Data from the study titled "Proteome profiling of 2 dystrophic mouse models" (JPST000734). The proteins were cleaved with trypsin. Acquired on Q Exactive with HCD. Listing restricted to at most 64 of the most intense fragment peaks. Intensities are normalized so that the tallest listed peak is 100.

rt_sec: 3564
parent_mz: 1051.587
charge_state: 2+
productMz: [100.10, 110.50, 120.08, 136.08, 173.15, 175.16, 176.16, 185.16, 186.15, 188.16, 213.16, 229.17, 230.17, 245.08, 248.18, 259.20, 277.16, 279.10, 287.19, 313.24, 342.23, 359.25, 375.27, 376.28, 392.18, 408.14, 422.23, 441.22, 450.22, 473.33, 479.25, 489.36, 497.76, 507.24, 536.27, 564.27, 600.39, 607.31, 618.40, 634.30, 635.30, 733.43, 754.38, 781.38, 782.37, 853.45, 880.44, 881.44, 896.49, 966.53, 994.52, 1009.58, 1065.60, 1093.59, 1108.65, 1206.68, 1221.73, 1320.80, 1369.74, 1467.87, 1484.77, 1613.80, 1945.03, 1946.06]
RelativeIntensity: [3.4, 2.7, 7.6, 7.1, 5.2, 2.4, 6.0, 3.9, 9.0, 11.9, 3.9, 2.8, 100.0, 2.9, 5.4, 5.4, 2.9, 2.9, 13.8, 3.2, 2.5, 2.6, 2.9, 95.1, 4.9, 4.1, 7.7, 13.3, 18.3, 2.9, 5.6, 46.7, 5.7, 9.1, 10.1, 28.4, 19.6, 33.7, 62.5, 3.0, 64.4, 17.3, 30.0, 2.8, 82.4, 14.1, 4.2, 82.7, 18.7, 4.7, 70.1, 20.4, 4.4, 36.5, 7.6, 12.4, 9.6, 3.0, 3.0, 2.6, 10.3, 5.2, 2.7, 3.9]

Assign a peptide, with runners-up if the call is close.
1. [+229.1629]-GM[+31.9898]GGAFVLVLYDEIK[+229.1629] - high, 90%

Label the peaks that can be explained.
376.28 = y1; 489.36 = y2; 618.40 = y3; 733.43 = y4; 896.49 = y5; 1009.58 = y6; 1108.65 = y7; 1221.73 = y8; 1320.80 = y9; 1467.87 = y10; 287.19 = b1; 450.22 = b2; 507.24 = b3; 564.27 = b4; 635.30 = b5; 782.37 = b6; 881.44 = b7; 994.52 = b8; 1093.59 = b9; 1206.68 = b10; 1369.74 = b11; 1484.77 = b12; 1613.80 = b13; 359.25 = y1-NH3; 600.39 = y3-H2O; 259.20 = a1; 422.23 = a2; 479.25 = a3; 536.27 = a4; 607.31 = a5; 754.38 = a6; 853.45 = a7; 966.53 = a8; 1065.60 = a9; 185.16 = internal VL-CO; 213.16 = internal VL; 245.08 = internal DE; 277.16 = internal LY; 279.10 = internal YD; 392.18 = internal LYD; 408.14 = internal YDE; 120.08 = imm(F); 136.08 = imm(Y); 230.17 = intact tag

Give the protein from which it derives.
ADP/ATP translocase 1 (Slc25a4, P48962), residues 281 to 295; the same sequence is also encoded elsewhere (other genes: 1).